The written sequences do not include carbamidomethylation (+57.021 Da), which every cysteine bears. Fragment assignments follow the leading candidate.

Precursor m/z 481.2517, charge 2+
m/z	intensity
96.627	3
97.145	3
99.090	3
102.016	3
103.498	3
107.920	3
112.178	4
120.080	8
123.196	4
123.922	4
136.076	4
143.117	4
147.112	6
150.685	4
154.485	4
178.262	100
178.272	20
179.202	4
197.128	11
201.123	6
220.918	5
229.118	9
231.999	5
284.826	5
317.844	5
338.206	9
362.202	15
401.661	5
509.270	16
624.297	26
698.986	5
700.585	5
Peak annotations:
147.112: y1
362.202: y3
509.270: y4
624.297: y5
338.206: b3
197.128: a2
120.080: Imm-F
Likeliest peptide: [Gln->pyro-Glu]-QLLDFSQK, near certain, 98%
Mods: cyclisation to pyroglutamate on the N-terminus | Molecular formula: C44H68N10O14 | Calculated monoisotopic mass: 960.4916 Da | Precursor mass error: -2.9 ppm | Matched intensity: 29% | Neutral mass: 960.489 Da | Order taken from the database: Q1-L3, S6-Q7

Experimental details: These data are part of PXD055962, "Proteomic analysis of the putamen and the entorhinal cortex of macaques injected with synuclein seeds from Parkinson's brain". Sample details: organism: Papio (baboon). Digestion was done with trypsin. Which instrument and fragmentation? Orbitrap Fusion Lumos and HCD.